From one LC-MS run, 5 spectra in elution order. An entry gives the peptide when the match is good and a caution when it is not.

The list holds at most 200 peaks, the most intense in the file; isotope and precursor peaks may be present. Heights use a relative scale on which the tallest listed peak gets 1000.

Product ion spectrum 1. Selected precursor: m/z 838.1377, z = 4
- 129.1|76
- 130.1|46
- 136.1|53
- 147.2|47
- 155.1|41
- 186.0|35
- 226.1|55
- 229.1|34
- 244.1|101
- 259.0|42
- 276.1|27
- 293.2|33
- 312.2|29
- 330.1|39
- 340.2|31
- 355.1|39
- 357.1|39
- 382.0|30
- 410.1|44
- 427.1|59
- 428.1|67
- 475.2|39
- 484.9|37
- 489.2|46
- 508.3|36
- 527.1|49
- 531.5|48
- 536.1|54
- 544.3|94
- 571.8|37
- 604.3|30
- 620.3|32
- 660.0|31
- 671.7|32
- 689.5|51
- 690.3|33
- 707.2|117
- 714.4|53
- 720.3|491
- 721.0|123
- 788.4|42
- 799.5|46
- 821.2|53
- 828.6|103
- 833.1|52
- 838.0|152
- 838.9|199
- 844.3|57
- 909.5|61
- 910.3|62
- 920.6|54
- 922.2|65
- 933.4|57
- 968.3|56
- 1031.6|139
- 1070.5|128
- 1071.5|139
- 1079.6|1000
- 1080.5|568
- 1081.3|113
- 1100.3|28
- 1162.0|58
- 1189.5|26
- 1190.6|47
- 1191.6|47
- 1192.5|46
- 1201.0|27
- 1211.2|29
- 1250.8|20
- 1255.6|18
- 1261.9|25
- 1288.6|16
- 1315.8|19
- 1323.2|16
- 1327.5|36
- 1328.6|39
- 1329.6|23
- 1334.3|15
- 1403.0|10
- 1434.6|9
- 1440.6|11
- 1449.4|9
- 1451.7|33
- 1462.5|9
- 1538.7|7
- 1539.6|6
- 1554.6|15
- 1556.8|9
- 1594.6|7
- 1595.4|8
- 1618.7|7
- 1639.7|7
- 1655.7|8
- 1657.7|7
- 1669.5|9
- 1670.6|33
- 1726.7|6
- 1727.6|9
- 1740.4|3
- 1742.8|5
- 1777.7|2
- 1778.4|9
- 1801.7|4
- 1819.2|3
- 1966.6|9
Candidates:
* SGNADVYENEIPGGQYTNLHFQAHSMGLGN[+0.9840]K [fairly high, 95%]
Neutral mass: 3348.522 Da
Labelled peaks:
489.2: y5
620.3: y6 +M
844.3: y8 +HS
1190.6: y11 +FQA
1327.5: y12 +H
1655.7: y15 +TNL
828.6: y15(2+)
1079.6: y20(2+)
720.3: y20(3+)
259.0: b3 +SGN
330.1: b4 +A
544.3: b6 +DV
129.1: y1-H2O
244.1: y2-H2O
1070.5: y20-H2O(2+)
312.2: b4-H2O
427.1: b5-H2O
428.1: b5-NH3
527.1: b6-NH3
933.4: b9-NH3
1328.6: b13-H2O
1071.5: b20-H2O(2+)
707.2: y7 or b7
136.1: Imm-Y
1329.6: b13-H2O+i

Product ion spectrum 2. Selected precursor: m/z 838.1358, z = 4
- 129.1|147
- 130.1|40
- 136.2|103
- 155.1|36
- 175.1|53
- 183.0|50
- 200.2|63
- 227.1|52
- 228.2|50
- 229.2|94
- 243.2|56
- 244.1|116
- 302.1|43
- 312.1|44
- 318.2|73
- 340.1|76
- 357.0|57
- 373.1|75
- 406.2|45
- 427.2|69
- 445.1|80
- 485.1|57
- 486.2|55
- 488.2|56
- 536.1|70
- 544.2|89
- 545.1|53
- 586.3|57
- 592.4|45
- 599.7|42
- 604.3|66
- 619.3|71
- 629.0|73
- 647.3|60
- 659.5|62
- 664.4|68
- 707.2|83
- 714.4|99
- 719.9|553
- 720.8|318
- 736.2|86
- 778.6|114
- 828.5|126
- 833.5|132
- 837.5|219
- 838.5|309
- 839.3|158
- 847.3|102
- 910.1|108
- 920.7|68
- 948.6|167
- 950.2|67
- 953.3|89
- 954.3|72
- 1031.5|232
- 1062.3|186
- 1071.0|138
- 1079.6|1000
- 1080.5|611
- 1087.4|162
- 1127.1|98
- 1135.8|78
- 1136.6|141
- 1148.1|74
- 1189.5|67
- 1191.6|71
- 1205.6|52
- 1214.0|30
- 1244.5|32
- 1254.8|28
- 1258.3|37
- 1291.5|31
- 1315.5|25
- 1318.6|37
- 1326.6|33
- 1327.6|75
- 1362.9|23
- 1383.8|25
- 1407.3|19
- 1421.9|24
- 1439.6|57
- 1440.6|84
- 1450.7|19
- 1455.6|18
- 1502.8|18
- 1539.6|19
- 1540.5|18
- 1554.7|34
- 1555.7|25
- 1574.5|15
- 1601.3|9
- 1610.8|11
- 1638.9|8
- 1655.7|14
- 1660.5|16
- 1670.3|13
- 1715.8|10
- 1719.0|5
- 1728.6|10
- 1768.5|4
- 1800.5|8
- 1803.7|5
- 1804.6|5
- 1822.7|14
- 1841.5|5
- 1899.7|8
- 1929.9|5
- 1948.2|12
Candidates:
* SGNADVYENEIPGGQYTN[+0.9840]LHFQAHSMGLGNK [low, 40%]
* SGNADVYENEIPGGQYTNLHFQ[+0.9840]AHSMGLGNK [low, 40%]
Neutral mass: 3348.514 Da
Labelled peaks (top candidate):
318.2: y3 +GNK
488.2: y5 +GL
619.3: y6 +M
1189.5: y11
1326.6: y12 +H
1439.6: y13 +L
1554.7: y14 +N[+0.9840]
1655.7: y15 +T
828.5: y15(2+)
910.1: y16(2+) +Y
719.9: y20(3+)
445.1: b5
544.2: b6 +V
707.2: b7 +Y
950.2: b9 +EN
129.1: y1-H2O
243.2: y2-H2O
244.1: y2-NH3
1127.1: y21-H2O(2+)
1191.6: y22-H2O(2+)
312.1: b4-H2O
427.2: b5-H2O
1062.3: b10-NH3
1318.6: a13
714.4: y20-H2O(3+) or y20-NH3(3+)
1031.5: y19(2+) or y28(3+)
1079.6: y20(2+) or b10
136.2: Imm-Y
1555.7: y14+i

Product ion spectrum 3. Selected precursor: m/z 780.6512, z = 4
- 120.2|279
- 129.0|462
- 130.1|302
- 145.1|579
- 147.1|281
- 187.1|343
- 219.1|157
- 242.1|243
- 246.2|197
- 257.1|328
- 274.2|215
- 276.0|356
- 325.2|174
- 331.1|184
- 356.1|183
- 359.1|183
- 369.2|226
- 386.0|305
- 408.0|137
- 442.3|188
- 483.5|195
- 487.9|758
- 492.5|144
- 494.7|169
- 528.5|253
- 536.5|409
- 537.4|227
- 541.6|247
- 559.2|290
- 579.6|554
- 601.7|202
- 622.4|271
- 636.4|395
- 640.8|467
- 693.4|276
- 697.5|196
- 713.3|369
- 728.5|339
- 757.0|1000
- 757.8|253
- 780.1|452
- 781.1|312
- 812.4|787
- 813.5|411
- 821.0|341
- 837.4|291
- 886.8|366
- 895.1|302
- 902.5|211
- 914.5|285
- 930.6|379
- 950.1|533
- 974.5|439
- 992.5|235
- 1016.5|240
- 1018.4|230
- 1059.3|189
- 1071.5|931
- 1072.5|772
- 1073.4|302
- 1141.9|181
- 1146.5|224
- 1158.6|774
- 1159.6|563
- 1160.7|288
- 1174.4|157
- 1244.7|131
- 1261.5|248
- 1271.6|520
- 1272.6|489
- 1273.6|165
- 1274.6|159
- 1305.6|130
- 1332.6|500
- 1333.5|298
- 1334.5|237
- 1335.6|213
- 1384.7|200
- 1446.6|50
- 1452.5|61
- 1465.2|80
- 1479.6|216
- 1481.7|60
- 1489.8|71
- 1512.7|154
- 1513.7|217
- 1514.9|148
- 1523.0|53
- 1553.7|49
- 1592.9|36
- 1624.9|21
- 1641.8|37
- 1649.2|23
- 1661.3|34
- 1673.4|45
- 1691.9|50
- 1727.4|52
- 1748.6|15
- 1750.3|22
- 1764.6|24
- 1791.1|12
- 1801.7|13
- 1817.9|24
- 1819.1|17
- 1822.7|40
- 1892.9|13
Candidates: no peptide assigned
Neutral mass: 3118.576 Da

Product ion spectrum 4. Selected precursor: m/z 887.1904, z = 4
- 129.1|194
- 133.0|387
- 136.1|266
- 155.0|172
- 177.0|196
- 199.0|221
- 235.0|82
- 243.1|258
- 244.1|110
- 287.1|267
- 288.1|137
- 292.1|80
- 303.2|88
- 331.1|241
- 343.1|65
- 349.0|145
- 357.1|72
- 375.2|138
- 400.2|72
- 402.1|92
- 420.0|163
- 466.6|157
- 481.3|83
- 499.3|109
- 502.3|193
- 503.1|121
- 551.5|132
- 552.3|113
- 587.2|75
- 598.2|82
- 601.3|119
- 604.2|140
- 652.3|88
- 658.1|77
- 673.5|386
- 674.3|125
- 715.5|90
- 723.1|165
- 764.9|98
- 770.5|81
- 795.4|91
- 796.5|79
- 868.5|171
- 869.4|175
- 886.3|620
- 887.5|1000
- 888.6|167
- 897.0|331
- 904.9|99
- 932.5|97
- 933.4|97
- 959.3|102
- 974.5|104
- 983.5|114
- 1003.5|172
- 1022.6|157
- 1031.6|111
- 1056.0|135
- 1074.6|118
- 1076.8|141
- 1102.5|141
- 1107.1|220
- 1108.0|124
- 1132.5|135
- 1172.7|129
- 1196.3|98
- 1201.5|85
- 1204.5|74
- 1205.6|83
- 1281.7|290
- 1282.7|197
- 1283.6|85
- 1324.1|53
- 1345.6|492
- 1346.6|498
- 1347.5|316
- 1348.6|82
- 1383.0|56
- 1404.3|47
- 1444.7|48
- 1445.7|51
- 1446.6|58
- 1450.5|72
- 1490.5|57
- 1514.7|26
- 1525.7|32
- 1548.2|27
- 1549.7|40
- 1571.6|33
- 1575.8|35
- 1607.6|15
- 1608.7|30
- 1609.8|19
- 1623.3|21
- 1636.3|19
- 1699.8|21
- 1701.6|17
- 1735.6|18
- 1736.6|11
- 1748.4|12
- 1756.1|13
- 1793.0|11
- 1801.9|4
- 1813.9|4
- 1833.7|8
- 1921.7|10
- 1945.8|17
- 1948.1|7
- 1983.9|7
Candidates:
* MSSQGISQIAVVMGSCTAGGAYVPAM[+15.9949]ADESIIVRK with an M+2 precursor [fairly high, 85%]
Neutral mass: 3544.732 Da (M+2 peak)
Labelled peaks:
303.2: y2 +RK
402.1: y3 +V
715.5: y6 +SII
959.3: y8 +DE
1345.6: y12
673.5: y12(2+)
1444.7: y13 +V
723.1: y13(2+)
1607.6: y14 +Y
868.5: y16(2+) +GA
1793.0: y17 +G
897.0: y17(2+)
604.2: b6
1003.5: b10
1102.5: b11 +V
1201.5: b12 +V
601.3: b12(2+)
904.9: b19(2+)
933.4: b20(2+) +G
1571.6: b32(2+)
129.1: y1-H2O
587.2: b6-NH3
932.5: b9 or y18(2+)
136.1: Imm-Y
1346.6: y12+i
1445.7: y13+i

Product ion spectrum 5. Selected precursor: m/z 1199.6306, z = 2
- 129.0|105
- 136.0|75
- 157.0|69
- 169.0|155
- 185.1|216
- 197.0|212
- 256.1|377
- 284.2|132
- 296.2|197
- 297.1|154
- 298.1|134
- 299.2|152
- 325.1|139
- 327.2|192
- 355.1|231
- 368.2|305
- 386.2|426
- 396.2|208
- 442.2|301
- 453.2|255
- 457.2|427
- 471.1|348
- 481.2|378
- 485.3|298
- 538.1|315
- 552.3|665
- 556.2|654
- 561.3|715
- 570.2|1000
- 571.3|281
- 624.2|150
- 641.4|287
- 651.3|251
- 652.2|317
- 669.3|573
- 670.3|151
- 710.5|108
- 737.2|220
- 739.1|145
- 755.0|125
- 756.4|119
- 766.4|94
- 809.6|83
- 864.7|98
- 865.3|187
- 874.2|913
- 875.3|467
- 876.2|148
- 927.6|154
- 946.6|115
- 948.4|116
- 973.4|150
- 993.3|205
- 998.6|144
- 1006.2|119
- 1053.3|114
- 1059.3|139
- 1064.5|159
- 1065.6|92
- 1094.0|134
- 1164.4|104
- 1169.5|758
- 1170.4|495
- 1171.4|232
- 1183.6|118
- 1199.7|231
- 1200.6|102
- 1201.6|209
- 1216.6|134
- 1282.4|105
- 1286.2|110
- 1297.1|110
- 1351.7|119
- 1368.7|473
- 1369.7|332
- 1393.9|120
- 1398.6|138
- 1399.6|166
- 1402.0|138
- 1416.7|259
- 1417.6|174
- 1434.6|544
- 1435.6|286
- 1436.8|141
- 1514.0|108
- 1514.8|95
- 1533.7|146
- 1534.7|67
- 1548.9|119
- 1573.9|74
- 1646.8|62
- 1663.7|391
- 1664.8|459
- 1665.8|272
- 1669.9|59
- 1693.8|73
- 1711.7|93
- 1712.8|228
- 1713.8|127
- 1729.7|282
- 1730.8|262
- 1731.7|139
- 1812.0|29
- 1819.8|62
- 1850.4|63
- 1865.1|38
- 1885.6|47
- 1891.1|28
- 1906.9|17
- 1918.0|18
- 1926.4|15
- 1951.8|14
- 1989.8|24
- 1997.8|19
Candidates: no reliable match
Neutral mass: 2397.247 Da

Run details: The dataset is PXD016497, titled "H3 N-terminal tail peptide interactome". Source species: Xenopus laevis. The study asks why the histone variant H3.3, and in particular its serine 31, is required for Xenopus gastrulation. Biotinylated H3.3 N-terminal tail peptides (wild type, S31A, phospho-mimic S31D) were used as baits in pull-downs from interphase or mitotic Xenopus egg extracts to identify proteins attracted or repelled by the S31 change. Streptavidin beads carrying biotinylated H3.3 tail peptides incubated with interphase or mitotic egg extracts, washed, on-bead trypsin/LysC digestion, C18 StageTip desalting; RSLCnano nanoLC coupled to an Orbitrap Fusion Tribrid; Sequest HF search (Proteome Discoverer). Experimental condition: material: egg extract; extract: biotinylated H3.3 N-terminal tail peptide pull-down, streptavidin beads. Digestion protease: trypsin. Peptide fragmentation: HCD. Fragment m/z values are accurate only to about 0.5.